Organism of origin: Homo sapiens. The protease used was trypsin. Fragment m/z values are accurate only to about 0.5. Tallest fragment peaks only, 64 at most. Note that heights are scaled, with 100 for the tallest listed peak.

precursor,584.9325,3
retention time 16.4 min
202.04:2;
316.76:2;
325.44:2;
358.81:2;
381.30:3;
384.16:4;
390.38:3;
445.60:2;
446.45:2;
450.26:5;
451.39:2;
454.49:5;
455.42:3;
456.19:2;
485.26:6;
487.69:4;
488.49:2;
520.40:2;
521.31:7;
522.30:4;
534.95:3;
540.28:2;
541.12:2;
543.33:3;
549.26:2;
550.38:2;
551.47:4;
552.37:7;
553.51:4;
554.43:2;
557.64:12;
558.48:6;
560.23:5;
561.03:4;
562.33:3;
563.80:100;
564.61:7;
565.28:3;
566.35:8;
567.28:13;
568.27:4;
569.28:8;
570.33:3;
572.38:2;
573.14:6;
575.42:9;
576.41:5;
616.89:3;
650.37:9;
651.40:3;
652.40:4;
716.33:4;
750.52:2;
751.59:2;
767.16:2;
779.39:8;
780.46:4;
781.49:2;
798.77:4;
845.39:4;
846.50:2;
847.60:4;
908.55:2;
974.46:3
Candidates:
- RPAEDM(ox)EEEQ(deam)AFKR	95%
PTMs: oxidation on M6 and deamidation on Q10
Chemical formula: C72H113N21O28S
Precursor error: -1.6 ppm
Intensity explained: 22%
Backbone bonds with an ion: 8 of 13
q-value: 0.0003
Source protein: Heterogeneous nuclear ribonucleoprotein K (HNRNPK, P61978)
Location: 22-35
Species: Homo sapiens
Annotation: 450.26: y3, 451.39: y3 isotope, 487.69: b8++, 521.31: y4, 569.28: b5, 570.33: b5 isotope, 616.89: b10++, 650.37: y5, 651.40: y5 isotope, 652.40: b11++, 716.33: b6, 750.52: y12++, 779.39: y6, 780.46: y6 isotope, 845.39: b7, 846.50: b7 isotope, 908.55: y7, 974.46: b8